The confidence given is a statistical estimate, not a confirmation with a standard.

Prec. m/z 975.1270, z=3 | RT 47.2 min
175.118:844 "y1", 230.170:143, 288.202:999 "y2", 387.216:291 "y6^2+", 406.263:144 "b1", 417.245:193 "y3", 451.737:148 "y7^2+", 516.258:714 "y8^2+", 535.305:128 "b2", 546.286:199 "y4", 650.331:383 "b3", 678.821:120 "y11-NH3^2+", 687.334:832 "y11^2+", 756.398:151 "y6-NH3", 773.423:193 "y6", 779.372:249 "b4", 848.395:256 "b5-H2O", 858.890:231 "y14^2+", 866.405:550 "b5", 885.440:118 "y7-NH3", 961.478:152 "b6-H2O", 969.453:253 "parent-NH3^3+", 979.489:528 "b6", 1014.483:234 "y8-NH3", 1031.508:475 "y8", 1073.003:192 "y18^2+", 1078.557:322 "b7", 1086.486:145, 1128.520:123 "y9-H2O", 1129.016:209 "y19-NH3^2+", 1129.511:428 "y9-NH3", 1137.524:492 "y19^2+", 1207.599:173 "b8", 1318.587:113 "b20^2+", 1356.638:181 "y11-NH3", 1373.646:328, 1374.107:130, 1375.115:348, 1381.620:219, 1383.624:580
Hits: {"(+304.21)-TEDESLVENNDNIDEEAREELR": 0.99}
Molecular formula: C112[13C]7H192N32[15N]2O51
Monoisotopic mass: 2922.3651 Da
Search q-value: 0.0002
From protein: Nuclear autoantigenic sperm protein (NASP, P49321)
Location: 123-144
Taxon: Homo sapiens

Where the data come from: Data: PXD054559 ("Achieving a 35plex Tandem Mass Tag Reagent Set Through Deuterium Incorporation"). Sampled organism(s): Homo sapiens. Recorded for this sample: material: cells. The enzyme used for digestion was trypsin. The experiment used HCD for fragmentation.